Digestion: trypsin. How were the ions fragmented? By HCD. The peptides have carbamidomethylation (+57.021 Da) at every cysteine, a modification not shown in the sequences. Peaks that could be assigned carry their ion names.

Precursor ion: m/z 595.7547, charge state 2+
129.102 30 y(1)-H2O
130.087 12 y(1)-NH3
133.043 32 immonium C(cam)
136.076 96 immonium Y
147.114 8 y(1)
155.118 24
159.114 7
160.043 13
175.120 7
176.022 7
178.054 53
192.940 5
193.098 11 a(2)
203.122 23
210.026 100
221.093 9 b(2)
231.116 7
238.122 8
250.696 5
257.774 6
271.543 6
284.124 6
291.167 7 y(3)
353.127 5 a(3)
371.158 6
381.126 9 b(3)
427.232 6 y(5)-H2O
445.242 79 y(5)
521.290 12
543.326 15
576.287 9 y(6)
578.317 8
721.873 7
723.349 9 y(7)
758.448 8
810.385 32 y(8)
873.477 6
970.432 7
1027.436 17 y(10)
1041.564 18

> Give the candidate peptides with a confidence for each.
YGCSFMPGGSK
Conf.: high, 99%

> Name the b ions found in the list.
b2 and b3.

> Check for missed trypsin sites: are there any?
It has none.

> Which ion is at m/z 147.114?
Ion y(1) is the peak at m/z 147.114: the last residue (K), charge 1+.